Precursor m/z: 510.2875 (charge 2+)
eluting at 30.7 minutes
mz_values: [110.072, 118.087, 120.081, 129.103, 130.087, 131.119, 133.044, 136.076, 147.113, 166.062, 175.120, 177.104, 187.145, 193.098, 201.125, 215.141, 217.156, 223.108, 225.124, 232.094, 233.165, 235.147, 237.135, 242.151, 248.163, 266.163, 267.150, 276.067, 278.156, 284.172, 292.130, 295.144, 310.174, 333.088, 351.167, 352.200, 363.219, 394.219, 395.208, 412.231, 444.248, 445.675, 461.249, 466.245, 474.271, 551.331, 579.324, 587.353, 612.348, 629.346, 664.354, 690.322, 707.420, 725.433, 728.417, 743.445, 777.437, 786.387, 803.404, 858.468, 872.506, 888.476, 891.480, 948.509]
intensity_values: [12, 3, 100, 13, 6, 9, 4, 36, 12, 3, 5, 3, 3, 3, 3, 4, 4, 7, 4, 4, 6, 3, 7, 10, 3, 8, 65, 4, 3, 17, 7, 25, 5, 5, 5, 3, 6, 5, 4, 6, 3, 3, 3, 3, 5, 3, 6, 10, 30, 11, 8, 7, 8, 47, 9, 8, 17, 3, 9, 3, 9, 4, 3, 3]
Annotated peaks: 147.113 = y1; 284.172 = y2; 412.231 = y3; 612.348 = y5; 725.433 = y6; 363.219 = y6^2; 872.506 = y7; 295.144 = b2; 129.103 = y1-18; 130.087 = y1-17; 266.163 = y2-18; 394.219 = y3-18; 395.208 = y3-17; 707.420 = y6-18; 267.150 = a2; 187.145 = internal LT-28; 201.125 = internal TV; 215.141 = internal LT; 466.245 = internal TVQH; 110.072 = imm(H); 120.081 = imm(F)
What it could be:
1. FFLTVQHK	98%
Theoretical neutral mass: 1018.5600 Da
Precursor error: +0.4 ppm
Intensity explained: 59%
Cleavages seen: 6 of 7
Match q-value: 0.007
Source protein: Xanthine dehydrogenase/oxidase (xdh, E7F022)
Residues: 536-543
Protein's organism: Danio rerio
Precursor neutral mass: 1018.560 Da
Residues whose order the peaks leave open: T4-V5

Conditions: Source species: Danio rerio. Experimental condition: material: gastrointestinal tract. Peptides were produced with trypsin as the protease. Measured on Q Exactive HF (HCD).